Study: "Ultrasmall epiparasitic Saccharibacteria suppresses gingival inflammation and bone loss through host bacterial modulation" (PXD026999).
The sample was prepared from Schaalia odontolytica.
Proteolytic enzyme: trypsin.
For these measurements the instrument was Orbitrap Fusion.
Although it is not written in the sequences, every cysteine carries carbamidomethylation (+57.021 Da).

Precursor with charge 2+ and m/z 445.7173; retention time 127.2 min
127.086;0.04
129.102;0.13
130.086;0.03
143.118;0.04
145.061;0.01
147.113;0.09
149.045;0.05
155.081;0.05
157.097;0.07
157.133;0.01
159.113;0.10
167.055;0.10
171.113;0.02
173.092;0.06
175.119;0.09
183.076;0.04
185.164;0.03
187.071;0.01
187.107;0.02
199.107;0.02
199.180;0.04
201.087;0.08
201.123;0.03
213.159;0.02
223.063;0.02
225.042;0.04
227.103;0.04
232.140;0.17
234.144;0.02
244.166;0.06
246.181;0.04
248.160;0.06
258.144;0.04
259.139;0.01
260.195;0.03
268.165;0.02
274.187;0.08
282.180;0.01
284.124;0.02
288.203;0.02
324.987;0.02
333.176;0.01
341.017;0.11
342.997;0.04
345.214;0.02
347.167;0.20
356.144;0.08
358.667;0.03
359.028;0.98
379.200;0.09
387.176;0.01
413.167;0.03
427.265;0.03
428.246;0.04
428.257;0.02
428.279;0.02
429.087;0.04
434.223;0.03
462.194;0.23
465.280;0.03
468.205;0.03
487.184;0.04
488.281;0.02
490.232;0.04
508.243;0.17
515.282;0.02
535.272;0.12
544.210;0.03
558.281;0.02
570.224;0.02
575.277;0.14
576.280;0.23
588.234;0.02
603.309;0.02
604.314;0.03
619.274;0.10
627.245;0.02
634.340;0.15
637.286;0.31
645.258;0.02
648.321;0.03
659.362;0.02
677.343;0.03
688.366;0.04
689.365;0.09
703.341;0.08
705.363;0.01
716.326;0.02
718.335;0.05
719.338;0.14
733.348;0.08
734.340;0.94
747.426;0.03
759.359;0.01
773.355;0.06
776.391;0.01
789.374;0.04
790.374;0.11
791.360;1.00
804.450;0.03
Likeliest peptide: VGPEEMTK (secure)
Formula: C37H63N9O14S; Precursor mass error: -1.7 ppm; Measured neutral mass: 889.420 Da; Order not shown by the fragments: none
Peak labels: 791.360: y7 | 734.340: y6 | 637.286: y5 | 508.243: y4 | 129.102: a2 | 619.274: y5-H2O | 147.113: y1 | 379.200: y3 | 356.144: PEE internal | 157.097: b2 | 773.355: y7-H2O | 248.160: y2 | 490.232: y4-H2O | 487.184: PEEM internal | 413.167: GPEE internal | 130.086: y1-NH3 | 358.667: y6-H2O++ | 716.326: y6-H2O | 588.234: PEEMT internal | 284.124: GPE internal | 387.176: y7-H2O++